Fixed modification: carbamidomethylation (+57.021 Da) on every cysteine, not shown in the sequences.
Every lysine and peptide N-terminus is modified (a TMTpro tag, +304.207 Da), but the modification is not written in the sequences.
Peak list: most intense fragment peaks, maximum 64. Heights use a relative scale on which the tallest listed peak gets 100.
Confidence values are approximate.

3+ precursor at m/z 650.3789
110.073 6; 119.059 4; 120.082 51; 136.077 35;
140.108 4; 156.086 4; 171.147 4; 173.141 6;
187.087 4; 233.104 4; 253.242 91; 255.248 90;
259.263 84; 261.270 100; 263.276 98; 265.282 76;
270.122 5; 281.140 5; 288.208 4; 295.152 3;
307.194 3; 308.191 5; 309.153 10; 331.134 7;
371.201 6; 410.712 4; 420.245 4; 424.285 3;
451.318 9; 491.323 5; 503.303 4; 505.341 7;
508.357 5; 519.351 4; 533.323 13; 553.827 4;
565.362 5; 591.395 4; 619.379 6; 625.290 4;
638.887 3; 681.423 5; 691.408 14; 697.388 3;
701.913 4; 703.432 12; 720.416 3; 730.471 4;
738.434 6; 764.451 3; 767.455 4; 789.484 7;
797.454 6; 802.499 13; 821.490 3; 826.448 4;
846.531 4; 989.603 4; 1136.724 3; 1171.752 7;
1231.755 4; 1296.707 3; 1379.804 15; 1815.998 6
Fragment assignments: 451.318 (y1); 681.423 (y3); 738.434 (y4); 420.245 (b1); 533.323 (b2); 703.432 (b4); 802.499 (b5); 720.416 (y4-H2O); 120.082 (F immonium); 136.077 (Y immonium)
Ranked matches:
1. DLLGVVFYGTEK | firm
Modified residues: only the fixed ones | Mass error: -0.9 ppm | Intensity explained: 16% | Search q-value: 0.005 | Observed mass: 1948.115 Da

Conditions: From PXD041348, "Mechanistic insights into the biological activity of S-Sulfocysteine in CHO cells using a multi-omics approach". The origin of the sample is Cricetulus griseus. Experimental condition: run type: fraction series; strain: CHO-K1 GS; material: cells; extract: tryptic peptides, high pH reversed-phase fraction; fraction: fraction 4. The proteins had been digested by trypsin. For these measurements the instrument was timsTOF Pro.